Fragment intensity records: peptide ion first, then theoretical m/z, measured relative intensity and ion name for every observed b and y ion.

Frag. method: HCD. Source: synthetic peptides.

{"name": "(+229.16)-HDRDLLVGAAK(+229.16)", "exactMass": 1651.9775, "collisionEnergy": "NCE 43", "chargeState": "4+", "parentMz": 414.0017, "mz_values": [224.160, 251.800, 319.682, 367.229, 376.276, 377.196, 433.738, 447.313, 482.256, 490.280, 518.350, 539.814, 568.325, 575.371, 753.384, 866.468, 979.552], "intensity_values": [1, 4, 5, 3, 61, 100, 29, 41, 8, 22, 4, 4, 7, 9, 3, 3, 2], "label": ["y2(2+)", "b4(3+)", "b3(2+)", "b1", "y1", "b4(2+)", "b5(2+)", "y2", "b2", "b6(2+)", "y3", "b7(2+)", "b8(2+)", "y4", "b4", "b5", "b6"]}

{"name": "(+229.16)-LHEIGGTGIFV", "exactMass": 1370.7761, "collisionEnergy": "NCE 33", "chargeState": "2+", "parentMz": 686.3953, "mz_values": [265.155, 343.254, 390.234, 418.745, 469.269, 480.313, 497.780, 554.322, 609.356, 627.856, 722.440, 779.461, 836.483, 937.530, 994.552, 1107.636], "intensity_values": [36, 3, 6, 11, 12, 7, 100, 16, 14, 3, 12, 5, 3, 3, 22, 14], "label": ["y2", "b1", "b5(2+)", "b6(2+)", "b7(2+)", "b2", "b8(2+)", "b9(2+)", "b3", "b10(2+)", "b4", "b5", "b6", "b7", "b8", "b9"]}

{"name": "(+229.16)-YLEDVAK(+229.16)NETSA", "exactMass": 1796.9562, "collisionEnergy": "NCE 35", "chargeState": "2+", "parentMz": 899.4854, "mz_values": [177.087, 278.135, 393.234, 506.318, 635.360, 639.379, 696.400, 750.387, 760.922, 811.445, 849.456, 854.962, 878.478, 920.493, 949.515, 1048.584, 1163.611, 1292.653, 1405.737], "intensity_values": [2, 2, 67, 28, 28, 33, 26, 100, 62, 31, 28, 16, 24, 25, 22, 36, 15, 15, 15], "label": ["y2", "y3", "b1", "b2", "b3", "b7(2+)", "b8(2+)", "b4", "b9(2+)", "b10(2+)", "b5", "b11(2+)", "y6", "b6", "y7", "y8", "y9", "y10", "y11"]}

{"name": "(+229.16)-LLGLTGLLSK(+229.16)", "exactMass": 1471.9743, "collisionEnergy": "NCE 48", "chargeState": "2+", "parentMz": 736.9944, "mz_values": [343.254, 376.276, 456.338, 463.308, 513.360, 576.392, 626.444, 689.476, 727.492, 746.497, 784.513, 847.545, 897.597, 960.629, 1010.681, 1017.651, 1130.735], "intensity_values": [100, 27, 38, 35, 59, 19, 18, 4, 10, 9, 18, 7, 6, 1, 2, 3, 2], "label": ["b1", "y1", "b2", "y2", "b3", "y3", "b4", "y4", "b5", "y5", "b6", "y6", "b7", "y7", "b8", "y8", "y9"]}

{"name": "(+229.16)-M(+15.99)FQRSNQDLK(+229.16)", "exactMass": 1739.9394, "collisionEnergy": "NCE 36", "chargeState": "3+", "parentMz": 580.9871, "mz_values": [376.276, 377.206, 404.720, 489.360, 524.274, 545.314, 604.387, 609.344, 626.801, 652.333, 682.878, 732.445, 846.488, 895.466, 933.520], "intensity_values": [54, 9, 6, 100, 9, 29, 34, 11, 20, 9, 40, 11, 9, 3, 14], "label": ["y1", "b1", "b4(2+)", "y2", "b2", "y7(2+)", "y3", "y8(2+)", "b8(2+)", "b3", "y9(2+)", "y4", "y5", "b5", "y6"]}

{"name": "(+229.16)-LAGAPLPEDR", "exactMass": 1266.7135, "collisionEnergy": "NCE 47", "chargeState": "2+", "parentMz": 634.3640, "mz_values": [175.119, 290.146, 343.254, 414.291, 471.313, 516.241, 542.350, 639.403, 726.378, 752.487, 854.437, 925.474], "intensity_values": [100, 40, 43, 28, 60, 21, 73, 8, 11, 5, 7, 11], "label": ["y1", "y2", "b1", "b2", "b3", "y4", "b4", "b5", "y6", "b6", "y8", "y9"]}

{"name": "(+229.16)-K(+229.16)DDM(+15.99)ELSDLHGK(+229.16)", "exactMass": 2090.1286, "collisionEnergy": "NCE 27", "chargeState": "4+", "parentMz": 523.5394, "mz_values": [285.682, 342.224, 351.731, 376.276, 409.245, 433.297, 443.253, 482.762, 499.795, 547.284, 553.620, 570.356, 572.627, 603.826, 637.834, 647.342, 695.348, 704.855, 752.861, 761.397], "intensity_values": [44, 95, 10, 5, 18, 62, 1, 1, 2, 6, 16, 9, 4, 2, 4, 1, 2, 100, 1, 25], "label": ["y3(2+)", "y4(2+)", "b2(2+)", "y1", "b3(2+)", "y2", "y6(2+)", "b4(2+)", "y7(2+)", "b5(2+)", "b10(3+)", "y3", "b11(3+)", "b6(2+)", "y9(2+)", "b7(2+)", "y10(2+)", "b8(2+)", "y11(2+)", "b9(2+)"]}

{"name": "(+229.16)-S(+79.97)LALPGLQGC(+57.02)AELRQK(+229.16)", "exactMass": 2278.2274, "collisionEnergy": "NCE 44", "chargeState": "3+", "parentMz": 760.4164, "mz_values": [330.721, 376.276, 387.263, 397.169, 487.303, 504.334, 510.253, 581.290, 595.829, 659.859, 694.374, 716.401, 744.911, 773.519, 793.438, 849.980, 902.562, 1190.651, 1318.710, 1431.794, 1488.815, 1585.868], "intensity_values": [4, 63, 31, 32, 15, 39, 8, 36, 11, 10, 24, 6, 12, 18, 100, 14, 5, 20, 7, 11, 6, 18], "label": ["y3(2+)", "y1", "y4(2+)", "b1", "y6(2+)", "y2", "b2", "b3", "y8(2+)", "y9(2+)", "b4", "y10(2+)", "y11(2+)", "y4", "y12(2+)", "y13(2+)", "y5", "y8", "y9", "y10", "y11", "y12"]}